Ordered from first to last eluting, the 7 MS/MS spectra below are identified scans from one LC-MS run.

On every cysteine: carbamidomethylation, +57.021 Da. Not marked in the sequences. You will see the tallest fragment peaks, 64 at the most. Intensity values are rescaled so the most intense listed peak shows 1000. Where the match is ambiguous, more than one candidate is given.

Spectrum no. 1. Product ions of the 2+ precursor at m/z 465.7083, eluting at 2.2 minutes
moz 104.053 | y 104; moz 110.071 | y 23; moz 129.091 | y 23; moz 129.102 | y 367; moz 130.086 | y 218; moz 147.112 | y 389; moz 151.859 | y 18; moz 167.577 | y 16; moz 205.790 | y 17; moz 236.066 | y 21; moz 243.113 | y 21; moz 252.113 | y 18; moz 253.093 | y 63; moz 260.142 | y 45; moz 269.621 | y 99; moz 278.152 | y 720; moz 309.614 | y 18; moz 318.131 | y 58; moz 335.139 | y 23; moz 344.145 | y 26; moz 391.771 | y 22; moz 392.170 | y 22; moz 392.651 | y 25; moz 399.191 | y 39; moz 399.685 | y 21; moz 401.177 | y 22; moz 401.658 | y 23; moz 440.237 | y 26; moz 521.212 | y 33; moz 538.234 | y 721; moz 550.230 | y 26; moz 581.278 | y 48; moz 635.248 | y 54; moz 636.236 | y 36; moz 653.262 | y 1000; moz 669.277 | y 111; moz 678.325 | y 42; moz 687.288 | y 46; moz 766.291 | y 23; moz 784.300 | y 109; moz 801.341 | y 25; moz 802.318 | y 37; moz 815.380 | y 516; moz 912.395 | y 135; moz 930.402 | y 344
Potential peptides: {"DHREDMK": "highly likely"}
Ion assignments:
y(1)	147.112
y(2)	278.152
y(5)	678.325
y(6)	815.380
b(2)	253.093
b(4)	538.234
b(4)^2+	269.621
b(5)	653.262
b(6)	784.300
b(6)^2+	392.651
y(1)-18	129.102
y(1)-17	130.086
y(2)-18	260.142
y(6)-18^2+	399.191
y(6)-17^2+	399.685
b(3)-17	392.170
b(4)-17	521.212
b(5)-18	635.248
b(5)-17	636.236
b(5)-18^2+	318.131
b(6)-18	766.291
p	930.402
internal RED	401.177
M immonium	104.053
H immonium	110.071

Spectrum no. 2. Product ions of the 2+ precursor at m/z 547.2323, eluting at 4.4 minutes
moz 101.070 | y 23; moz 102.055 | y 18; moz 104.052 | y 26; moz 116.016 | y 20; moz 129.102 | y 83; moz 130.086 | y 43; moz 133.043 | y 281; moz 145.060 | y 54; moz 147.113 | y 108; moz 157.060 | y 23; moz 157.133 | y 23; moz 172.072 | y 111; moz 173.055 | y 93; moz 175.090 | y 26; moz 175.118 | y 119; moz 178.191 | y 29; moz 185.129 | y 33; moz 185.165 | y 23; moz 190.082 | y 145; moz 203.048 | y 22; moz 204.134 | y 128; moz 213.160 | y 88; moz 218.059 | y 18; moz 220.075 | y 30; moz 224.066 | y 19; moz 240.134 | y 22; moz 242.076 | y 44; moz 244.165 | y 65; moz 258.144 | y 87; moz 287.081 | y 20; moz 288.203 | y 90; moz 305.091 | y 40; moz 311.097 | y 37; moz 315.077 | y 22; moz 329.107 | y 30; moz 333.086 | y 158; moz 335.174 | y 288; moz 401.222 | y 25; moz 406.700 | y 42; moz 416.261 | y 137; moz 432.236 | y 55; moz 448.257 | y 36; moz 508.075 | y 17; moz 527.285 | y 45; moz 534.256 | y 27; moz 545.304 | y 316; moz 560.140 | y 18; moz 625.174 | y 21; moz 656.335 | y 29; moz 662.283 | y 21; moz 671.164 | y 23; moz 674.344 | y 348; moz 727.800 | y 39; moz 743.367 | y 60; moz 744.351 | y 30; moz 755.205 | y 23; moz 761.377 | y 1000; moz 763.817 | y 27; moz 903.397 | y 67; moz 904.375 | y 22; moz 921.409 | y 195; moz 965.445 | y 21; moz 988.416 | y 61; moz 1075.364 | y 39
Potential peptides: {"DGCSEEQLR": "almost certain"}
Ion assignments:
y(1)	175.118
y(2)	288.203
y(3)	416.261
y(4)	545.304
y(5)	674.344
y(6)	761.377
y(7)	921.409
b(2)	173.055
b(3)	333.086
y(5)-18	656.335
y(6)-18	743.367
y(6)-17	744.351
y(7)-18	903.397
y(7)-17	904.375
b(3)-18	315.077
a(2)	145.060
a(3)	305.091
internal GC	218.059
Q immonium	101.070
E immonium	102.055
C(cam) immonium	133.043

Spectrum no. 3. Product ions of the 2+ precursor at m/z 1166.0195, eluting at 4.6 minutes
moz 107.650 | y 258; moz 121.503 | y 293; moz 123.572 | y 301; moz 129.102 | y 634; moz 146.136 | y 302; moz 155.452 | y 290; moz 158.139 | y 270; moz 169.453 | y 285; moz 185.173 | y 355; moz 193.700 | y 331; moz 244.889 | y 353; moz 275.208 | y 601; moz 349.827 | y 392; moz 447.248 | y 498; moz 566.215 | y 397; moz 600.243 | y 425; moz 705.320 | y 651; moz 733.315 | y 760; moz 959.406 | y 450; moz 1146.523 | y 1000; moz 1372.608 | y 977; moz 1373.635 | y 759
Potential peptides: {"KSCVEEPEPEPEATEGDGDKK": "highly likely"}
Ion assignments:
y(2)	275.208
y(4)	447.248
y(11)	1146.523
y(13)	1372.608
b(6)	733.315
b(8)	959.406
y(1)-18	129.102
a(6)	705.320

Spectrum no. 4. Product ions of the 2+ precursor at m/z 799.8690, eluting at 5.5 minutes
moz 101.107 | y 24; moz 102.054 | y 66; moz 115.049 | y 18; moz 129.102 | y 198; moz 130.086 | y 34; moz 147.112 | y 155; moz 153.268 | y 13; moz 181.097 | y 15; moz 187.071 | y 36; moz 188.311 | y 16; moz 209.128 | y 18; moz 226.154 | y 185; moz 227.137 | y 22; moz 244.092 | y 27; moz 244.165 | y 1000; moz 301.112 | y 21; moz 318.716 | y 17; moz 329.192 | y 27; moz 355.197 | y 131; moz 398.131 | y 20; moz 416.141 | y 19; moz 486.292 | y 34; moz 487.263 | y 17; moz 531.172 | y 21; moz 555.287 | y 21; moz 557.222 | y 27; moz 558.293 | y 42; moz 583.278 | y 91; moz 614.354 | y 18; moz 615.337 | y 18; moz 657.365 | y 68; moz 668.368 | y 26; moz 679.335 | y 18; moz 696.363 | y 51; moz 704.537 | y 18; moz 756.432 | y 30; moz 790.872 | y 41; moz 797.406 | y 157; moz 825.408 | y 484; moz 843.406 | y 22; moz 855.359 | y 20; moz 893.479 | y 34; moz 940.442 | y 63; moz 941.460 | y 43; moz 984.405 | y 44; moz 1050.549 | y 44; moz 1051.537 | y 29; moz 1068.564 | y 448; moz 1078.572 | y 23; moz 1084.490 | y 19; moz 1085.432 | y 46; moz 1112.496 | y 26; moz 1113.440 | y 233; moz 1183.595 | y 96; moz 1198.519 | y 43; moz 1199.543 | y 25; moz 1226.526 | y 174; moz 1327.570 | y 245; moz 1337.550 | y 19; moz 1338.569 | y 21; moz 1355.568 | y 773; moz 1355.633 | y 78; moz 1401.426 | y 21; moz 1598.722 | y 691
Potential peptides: {"GGEGDDPAREELEPK": "almost certain"}
Ion assignments:
y(1)	147.112
y(2)	244.165
y(4)	486.292
y(5)	615.337
y(9)	1068.564
y(10)	1183.595
y(12)	1355.633
b(2)	115.049
b(3)	244.092
b(4)	301.112
b(5)	416.141
b(6)	531.172
b(9)	855.359
b(10)	984.405
b(11)	1113.440
b(11)^2+	557.222
b(12)	1226.526
b(13)	1355.568
y(1)-18	129.102
y(1)-17	130.086
y(2)-18	226.154
y(2)-17	227.137
y(3)-18	355.197
y(9)-18	1050.549
y(9)-17	1051.537
b(5)-18	398.131
b(13)-18	1337.550
a(13)	1327.570
p	1598.722
internal GE	187.071
internal PAREEL	696.363
K immonium	101.107
E immonium	102.054

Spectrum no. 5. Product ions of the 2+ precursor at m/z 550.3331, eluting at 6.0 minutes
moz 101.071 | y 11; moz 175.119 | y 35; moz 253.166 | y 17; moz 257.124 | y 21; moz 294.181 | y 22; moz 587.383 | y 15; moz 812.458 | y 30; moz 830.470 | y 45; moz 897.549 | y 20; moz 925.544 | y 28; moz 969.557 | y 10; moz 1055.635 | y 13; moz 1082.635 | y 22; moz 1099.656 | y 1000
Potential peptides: {"LRNEVTVLR": "highly likely"}
Ion assignments:
y(1)	175.119
y(5)	587.383
y(7)	830.470
b(7)	812.458
b(8)	925.544
y(8)-17	969.557
b(2)-17	253.166
a(8)	897.549
p	1099.656

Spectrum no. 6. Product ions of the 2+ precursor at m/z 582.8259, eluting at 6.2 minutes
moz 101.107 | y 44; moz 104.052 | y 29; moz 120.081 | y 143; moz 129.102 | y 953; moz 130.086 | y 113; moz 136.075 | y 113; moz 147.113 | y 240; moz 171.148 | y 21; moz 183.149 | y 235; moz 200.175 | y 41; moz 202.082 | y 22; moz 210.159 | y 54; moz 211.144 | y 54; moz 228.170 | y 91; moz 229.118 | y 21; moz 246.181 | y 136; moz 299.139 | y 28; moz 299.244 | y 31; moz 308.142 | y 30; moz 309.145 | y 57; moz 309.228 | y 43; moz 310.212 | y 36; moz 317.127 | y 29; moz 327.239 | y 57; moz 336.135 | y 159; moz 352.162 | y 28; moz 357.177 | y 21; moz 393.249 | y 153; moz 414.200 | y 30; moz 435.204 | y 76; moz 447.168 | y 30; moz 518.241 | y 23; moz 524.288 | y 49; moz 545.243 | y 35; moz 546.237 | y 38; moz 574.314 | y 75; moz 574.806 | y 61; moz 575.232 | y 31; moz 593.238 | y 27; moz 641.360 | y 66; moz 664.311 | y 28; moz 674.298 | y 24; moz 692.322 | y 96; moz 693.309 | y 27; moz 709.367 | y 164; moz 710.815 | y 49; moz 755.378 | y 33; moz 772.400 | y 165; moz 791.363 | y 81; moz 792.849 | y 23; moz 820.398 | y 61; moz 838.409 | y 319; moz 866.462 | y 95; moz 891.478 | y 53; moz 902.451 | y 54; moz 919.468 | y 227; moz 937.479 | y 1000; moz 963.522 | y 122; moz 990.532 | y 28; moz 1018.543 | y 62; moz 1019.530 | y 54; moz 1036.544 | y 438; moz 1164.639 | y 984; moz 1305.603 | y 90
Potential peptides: {"KVVEQGMFVK": "almost certain"}
Ion assignments:
y(1)	147.113
y(2)	246.181
y(3)	393.249
y(4)	524.288
y(6)	709.367
y(7)	838.409
y(8)	937.479
y(9)	1036.544
b(2)	228.170
b(3)	327.239
b(6)	641.360
b(7)	772.400
b(8)	919.468
b(9)	1018.543
y(1)-18	129.102
y(1)-17	130.086
y(7)-18	820.398
b(2)-18	210.159
b(2)-17	211.144
b(3)-18	309.228
b(3)-17	310.212
b(7)-17	755.378
a(1)	101.107
a(2)	200.175
a(3)	299.244
a(8)	891.478
p-17^2+	574.314
p	1164.639
internal VE	229.118
internal QGM	317.127
internal GMF	336.135
internal VEQ	357.177
internal VEQG	414.200
internal GMFV	435.204
M immonium	104.052
F immonium	120.081

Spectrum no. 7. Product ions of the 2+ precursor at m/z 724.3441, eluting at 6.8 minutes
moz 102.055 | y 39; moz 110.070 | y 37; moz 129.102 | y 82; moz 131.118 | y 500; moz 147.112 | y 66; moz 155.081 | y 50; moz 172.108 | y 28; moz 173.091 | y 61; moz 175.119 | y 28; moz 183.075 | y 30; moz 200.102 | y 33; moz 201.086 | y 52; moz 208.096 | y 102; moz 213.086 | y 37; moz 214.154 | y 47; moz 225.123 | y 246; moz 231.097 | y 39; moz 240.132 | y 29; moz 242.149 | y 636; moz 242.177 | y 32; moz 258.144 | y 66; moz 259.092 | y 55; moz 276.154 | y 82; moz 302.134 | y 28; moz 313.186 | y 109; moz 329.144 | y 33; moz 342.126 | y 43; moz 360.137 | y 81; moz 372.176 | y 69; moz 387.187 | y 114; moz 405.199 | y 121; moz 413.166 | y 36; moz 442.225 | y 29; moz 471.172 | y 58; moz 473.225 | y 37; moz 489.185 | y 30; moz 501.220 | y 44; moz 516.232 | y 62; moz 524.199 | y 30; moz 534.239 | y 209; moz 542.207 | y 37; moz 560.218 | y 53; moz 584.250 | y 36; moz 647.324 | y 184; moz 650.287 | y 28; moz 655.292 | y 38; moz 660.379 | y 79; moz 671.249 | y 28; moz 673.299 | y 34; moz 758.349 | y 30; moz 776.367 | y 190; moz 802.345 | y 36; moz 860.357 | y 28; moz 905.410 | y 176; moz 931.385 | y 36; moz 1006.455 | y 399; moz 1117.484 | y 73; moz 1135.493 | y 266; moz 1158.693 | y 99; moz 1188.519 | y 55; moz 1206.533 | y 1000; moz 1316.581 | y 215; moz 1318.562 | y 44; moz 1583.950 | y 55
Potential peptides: {"LQAETEELEEEK": "almost certain"}
Ion assignments:
y(1)	147.112
y(2)	276.154
y(3)	405.199
y(4)	534.239
y(5)	647.324
y(6)	776.367
y(7)	905.410
y(8)	1006.455
y(9)	1135.493
y(10)	1206.533
b(2)	242.149
b(3)	313.186
b(4)	442.225
y(1)-18	129.102
y(2)-18	258.144
y(3)-18	387.187
y(4)-18	516.232
y(6)-18	758.349
y(9)-18	1117.484
y(10)-18	1188.519
y(11)-18	1316.581
b(2)-17	225.123
b(6)-17	655.292
a(2)	214.154
internal QA-28	172.108
internal AE-28	173.091
internal AE-18	183.075
internal QA	200.102
internal AE	201.086
internal ET-18	213.086
internal ET	231.097
internal EE	259.092
internal AET	302.134
internal QAE	329.144
internal ETE-18	342.126
internal ETE	360.137
internal EEL	372.176
internal TEEL	473.225
internal ETEE	489.185
internal EELE	501.220
E immonium	102.055

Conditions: Cell lysate digested and fractionated offline (about 48 fractions); fractions analysed by LC-MS/MS on an Orbitrap Fusion Lumos, processed with MaxQuant. For digestion, trypsin was used. MS instrument: Orbitrap Fusion Lumos.